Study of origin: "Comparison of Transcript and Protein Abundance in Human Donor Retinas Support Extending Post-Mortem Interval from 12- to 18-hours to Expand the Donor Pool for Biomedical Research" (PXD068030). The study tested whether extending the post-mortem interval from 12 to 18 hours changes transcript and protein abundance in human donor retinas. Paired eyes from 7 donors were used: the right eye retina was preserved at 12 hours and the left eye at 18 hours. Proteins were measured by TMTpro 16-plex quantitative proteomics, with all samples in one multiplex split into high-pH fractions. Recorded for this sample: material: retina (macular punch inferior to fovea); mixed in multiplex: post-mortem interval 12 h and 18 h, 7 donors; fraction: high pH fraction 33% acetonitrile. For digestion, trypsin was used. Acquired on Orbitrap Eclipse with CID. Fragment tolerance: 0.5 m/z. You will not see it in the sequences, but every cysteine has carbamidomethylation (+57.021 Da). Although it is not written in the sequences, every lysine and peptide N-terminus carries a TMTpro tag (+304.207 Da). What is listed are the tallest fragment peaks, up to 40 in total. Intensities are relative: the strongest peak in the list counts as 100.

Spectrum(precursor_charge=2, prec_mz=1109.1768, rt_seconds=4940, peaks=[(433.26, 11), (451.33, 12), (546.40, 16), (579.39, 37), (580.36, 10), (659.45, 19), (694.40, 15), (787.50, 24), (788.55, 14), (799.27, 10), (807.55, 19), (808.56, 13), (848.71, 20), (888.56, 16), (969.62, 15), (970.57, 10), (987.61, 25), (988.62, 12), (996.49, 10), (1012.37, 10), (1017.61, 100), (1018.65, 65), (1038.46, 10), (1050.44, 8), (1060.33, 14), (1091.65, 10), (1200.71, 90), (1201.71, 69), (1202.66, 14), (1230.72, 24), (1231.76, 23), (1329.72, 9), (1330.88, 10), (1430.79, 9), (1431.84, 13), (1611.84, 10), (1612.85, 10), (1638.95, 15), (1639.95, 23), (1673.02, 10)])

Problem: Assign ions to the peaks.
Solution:
  1017.61 y7
  1200.71 b8
  1201.71 b8 13C
  1018.65 y7 13C
  579.39 y3
  987.61 b6
  1230.72 y9
  787.50 b4
  1231.76 y9 13C
  659.45 b3
  807.55 y5
  546.40 b2
  888.56 b5
  969.62 b6-H2O
  694.40 y4
  1638.95 b12
  788.55 b4 13C
  988.62 b6 13C
  451.33 y1
  433.26 b1
  580.36 y3 13C
  1329.72 y10
  1430.79 y11

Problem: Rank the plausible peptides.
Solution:
* QLLQTVNVPIIDGAK	99%

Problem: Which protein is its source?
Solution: A-kinase anchor protein 12 (AKAP12, Q02952), residues 1373 to 1387.

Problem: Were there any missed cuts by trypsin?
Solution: There are none.

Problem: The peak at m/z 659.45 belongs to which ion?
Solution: The identity of the m/z 659.45 peak is b3: the first 3 residues (QLL), charge 1+.

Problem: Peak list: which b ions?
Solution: b1, b2, b3, b4, b5, b6, b8 and b12.